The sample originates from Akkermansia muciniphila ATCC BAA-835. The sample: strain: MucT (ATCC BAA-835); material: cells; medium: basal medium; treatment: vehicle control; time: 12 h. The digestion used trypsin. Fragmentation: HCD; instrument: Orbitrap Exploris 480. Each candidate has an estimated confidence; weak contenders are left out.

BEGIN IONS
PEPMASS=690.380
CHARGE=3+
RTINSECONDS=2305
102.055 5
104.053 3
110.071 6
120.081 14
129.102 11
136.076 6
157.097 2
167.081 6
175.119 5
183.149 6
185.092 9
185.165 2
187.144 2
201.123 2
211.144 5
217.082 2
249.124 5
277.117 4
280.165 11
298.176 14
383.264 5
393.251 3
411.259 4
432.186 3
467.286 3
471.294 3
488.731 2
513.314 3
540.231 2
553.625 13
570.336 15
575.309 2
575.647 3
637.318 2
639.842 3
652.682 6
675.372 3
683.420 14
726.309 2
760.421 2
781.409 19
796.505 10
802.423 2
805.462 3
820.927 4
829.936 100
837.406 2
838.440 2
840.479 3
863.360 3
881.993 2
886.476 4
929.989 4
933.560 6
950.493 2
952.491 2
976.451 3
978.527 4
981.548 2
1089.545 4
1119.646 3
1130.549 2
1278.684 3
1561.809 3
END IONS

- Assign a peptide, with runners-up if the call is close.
  IPSLPPDTEWHLIGPLQR, 0.99

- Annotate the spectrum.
  175.119 [y1 +R] | 513.314 [y4 +PLQ] | 570.336 [y5 +G] | 683.420 [y6 +I] | 796.505 [y7 +L] | 933.560 [y8 +H] | 467.286 [y8++] | 1119.646 [y9 +W] | 675.372 [y11++ +TE] | 1561.809 [y13 +PD] | 781.409 [y13++] | 829.936 [y14++ +P] | 886.476 [y15++ +L] | 929.989 [y16++ +S] | 978.527 [y17++ +P] | 652.682 [y17+++] | 211.144 [b2 +IP] | 298.176 [b3 +S] | 411.259 [b4 +L] | 950.493 [b9] | 637.318 [b11++ +WH] | 820.927 [y14-H2O++] | 280.165 [b3-H2O] | 393.251 [b4-H2O] | 183.149 [a2] | 383.264 [a4] | 157.097 [int. PS-CO] | 167.081 [int. PS-H2O] | 185.092 [int. PS] | 201.123 [int. SL] | 217.082 [int. DT] | 540.231 [int. PPDTE] | 726.309 [int. PPDTEW] | 102.055 [Imm-E] | 110.071 [Imm-H]